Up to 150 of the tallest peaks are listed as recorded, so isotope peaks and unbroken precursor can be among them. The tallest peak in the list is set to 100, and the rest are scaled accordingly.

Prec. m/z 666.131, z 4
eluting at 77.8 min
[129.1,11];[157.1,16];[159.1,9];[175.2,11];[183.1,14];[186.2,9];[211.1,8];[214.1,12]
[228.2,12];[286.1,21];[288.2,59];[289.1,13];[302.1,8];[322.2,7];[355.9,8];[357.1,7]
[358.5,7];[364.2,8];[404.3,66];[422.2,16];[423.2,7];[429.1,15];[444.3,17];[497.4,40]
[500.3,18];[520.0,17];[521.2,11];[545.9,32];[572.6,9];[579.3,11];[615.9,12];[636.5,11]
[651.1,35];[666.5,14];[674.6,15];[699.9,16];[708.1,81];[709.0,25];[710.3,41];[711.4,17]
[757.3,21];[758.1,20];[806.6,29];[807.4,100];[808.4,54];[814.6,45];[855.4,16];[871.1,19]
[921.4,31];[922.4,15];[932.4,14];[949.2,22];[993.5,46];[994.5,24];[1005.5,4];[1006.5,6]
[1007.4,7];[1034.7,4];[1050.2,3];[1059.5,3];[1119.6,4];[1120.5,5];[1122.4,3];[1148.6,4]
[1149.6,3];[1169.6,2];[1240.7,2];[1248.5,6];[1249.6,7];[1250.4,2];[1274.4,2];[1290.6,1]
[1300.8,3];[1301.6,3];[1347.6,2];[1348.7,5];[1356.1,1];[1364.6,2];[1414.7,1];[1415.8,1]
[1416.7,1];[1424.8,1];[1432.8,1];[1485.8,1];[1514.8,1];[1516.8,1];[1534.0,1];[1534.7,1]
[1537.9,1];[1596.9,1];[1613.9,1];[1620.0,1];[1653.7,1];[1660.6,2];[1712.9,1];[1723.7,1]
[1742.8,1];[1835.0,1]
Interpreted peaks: y1 = 175.2, y2 = 288.2, y4 = 500.3, y6 = 710.3, y6++ = 355.9, y7 = 807.4, y7++ = 404.3, y8 = 921.4, y9 = 1034.7, y10 = 1148.6, y20++ = 1120.5, b3 = 322.2, b4 = 423.2, b5 = 579.3, b9++ = 497.4, b10++ = 545.9, b12 = 1300.8, b12++ = 651.1, b13 = 1414.7, b13++ = 708.1, b14++ = 757.3, b15++ = 814.6, b16++ = 871.1, b11-H2O = 1169.6, a2 = 157.1, b9 or y18++ = 993.5, y6 isotope = 711.4, y7 isotope = 808.4, y8 isotope = 922.4, y10 isotope = 1149.6, b12 isotope = 1301.6
ID: IAHTRPGFLPPLNVNLNPPIPDIR - 99%
Explained intensity: 61% | Backbone bonds with an ion: 15 of 23 | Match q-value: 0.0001 | Protein: Ankyrin repeat domain-containing protein 34C (Ankrd34c, Q8BLB8) | Neutral mass: 2660.495 Da

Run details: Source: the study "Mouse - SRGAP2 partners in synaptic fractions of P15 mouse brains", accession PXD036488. Biological source: Mus musculus. The study identifies proteins that form complexes with SRGAP2 in developing synapses. Sample details: strain: Swiss; material: brain synaptic membrane fraction; time: postnatal day 15; extract: co-immunoprecipitation, on-bead tryptic digest. Digest: trypsin. Spectra were acquired by HCD fragmentation; the instrument was Orbitrap Fusion. Fragment tolerance: 0.5 m/z.